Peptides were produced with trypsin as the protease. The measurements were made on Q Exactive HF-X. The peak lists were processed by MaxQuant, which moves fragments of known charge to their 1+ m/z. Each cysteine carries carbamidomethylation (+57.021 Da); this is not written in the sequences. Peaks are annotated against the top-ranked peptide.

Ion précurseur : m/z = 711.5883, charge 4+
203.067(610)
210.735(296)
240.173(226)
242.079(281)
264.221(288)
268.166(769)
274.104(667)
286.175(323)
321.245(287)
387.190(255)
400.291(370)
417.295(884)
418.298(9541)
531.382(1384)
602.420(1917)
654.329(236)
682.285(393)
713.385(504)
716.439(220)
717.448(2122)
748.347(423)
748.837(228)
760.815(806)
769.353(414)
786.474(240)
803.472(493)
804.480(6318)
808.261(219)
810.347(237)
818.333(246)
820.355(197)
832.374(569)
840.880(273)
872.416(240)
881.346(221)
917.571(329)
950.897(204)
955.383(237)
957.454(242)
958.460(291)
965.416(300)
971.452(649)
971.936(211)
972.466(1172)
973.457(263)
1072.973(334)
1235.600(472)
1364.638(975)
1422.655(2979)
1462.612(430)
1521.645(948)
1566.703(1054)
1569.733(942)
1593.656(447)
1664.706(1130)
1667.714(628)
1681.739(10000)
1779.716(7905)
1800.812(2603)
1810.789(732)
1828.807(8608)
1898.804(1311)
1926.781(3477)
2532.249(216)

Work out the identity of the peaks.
{"internal-SD": 203.067, "b3-H2O": 242.079, "y2": 264.221, "internal-IPG": 268.166, "internal-SDA": 274.104, "y3": 321.245, "internal-LSDA": 387.190, "y4": 418.298, "y5": 531.382, "y6": 602.420, "b7": 682.285, "internal-PSTHQR(+6.02)": 713.385, "y7": 717.448, "b14-H3PO4^2+": 748.347, "y8-H2O": 786.474, "y8": 804.480, "b8": 810.347, "y9": 917.571, "b17-NH3^2+": 955.383, "b18-H3PO4^2+": 971.452, "b9": 972.466, "b12-H3PO4": 1235.600, "b13-H3PO4": 1364.638, "b13": 1462.612, "b15-H3PO4": 1566.703, "b14": 1593.656, "b15": 1664.706, "b16-H3PO4": 1681.739, "b16": 1779.716, "b17-H3PO4": 1828.807, "a17": 1898.804, "b17": 1926.781}

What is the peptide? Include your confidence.
#1 GSDPSTHQR(+6.02)PPS(+79.97)EMADFLSDAIPGLK(+4.03) - 0.98

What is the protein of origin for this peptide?
TBC1 domain family member 15 (TBC1D15, Q8TC07), residues 263 to 288.

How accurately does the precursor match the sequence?
Theoretical m/z = 711.5883, thus error = 0.0 ppm.